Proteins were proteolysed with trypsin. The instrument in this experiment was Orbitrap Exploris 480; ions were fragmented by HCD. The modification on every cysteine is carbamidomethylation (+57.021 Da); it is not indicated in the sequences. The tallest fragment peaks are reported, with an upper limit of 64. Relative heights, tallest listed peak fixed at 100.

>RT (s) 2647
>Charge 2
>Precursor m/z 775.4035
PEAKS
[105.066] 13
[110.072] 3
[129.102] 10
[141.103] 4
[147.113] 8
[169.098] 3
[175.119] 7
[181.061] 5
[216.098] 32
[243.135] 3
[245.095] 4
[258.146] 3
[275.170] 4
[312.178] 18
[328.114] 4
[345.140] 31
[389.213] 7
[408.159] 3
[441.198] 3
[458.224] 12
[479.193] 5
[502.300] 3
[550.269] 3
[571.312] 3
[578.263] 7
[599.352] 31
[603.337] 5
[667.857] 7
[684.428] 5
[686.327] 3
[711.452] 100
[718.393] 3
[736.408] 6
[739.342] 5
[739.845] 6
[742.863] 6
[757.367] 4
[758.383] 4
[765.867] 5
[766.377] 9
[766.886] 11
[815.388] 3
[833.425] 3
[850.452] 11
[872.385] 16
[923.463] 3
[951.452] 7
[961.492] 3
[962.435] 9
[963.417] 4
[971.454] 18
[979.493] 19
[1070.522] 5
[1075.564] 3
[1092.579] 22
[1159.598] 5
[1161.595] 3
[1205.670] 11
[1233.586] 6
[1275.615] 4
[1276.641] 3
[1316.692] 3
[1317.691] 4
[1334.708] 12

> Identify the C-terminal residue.
Residue: lysine (K).

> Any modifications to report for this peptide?
None to report.

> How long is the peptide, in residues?
It contains 13 residues.

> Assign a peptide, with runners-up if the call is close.
SQELLENHPLNQK
Estimated confidence: very high, 99%

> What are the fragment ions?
{"b2": 216.098, "y5": 599.352, "b3": 345.140, "y9": 1092.579, "y8": 979.493, "y11": 1334.708, "b4": 458.224, "y7": 850.452, "y10": 1205.670, "p-NH3^2": 766.886, "y1-H2O": 129.102, "y1": 147.113, "y3": 389.213, "b8": 951.452, "y11^2": 667.857, "y6": 736.408, "y10^2": 603.337, "y11-NH3": 1317.691, "y2": 275.170, "b3-NH3": 328.114, "y9-NH3": 1075.564, "b10": 1161.595, "b5": 571.312, "y11-H2O": 1316.692, "a8": 923.463, "imm(H)": 110.072, "y7-NH3": 833.425, "internal EL": 243.135, "y2-NH3": 258.146, "b4-NH3": 441.198, "y4": 502.300, "y8-H2O": 961.492}